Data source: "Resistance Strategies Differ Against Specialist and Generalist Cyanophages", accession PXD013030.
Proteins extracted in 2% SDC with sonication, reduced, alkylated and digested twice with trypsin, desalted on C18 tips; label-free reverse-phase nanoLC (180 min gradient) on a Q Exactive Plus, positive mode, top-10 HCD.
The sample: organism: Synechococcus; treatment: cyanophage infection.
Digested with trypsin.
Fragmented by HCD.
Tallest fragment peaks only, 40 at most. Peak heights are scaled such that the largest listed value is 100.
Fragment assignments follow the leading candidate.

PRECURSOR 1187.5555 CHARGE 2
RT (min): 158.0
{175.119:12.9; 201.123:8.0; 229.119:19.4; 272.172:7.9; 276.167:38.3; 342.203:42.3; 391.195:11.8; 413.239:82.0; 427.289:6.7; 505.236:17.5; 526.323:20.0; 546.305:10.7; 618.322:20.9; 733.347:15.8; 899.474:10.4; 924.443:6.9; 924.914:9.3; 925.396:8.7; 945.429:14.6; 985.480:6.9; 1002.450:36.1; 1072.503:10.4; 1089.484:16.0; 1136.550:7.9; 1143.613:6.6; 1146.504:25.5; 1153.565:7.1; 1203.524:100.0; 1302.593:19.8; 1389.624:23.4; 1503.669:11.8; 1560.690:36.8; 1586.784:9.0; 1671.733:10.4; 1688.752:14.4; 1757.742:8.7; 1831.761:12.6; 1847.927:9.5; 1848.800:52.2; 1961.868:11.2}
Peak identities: 175.119 (y1), 201.123 (a2), 229.119 (b2), 276.167 (y2), 342.203 (b3), 391.195 (y3), 413.239 (b4), 505.236 (y4), 526.323 (b5), 618.322 (y5), 733.347 (y6), 945.429 (y8), 985.480 (b9), 1002.450 (y9), 1072.503 (b10), 1089.484 (y10), 1146.504 (y11), 1153.565 (b11-H2O), 1203.524 (y12), 1302.593 (y13), 1389.624 (y14), 1503.669 (y15), 1560.690 (y16), 1671.733 (y17-NH3), 1688.752 (y17), 1831.761 (y18-NH3), 1961.868 (y19)
Possible peptides:
- DLLAIC(cam)QGNSVGGSGPDDLNDTR, probability 0.99
Molecular formula: C95H156N30O39S
Mass error: +4.1 ppm
Cleavages seen: 20 of 22
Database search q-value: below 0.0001
Order not fixed by the main ion series: D1-L2, P16-D17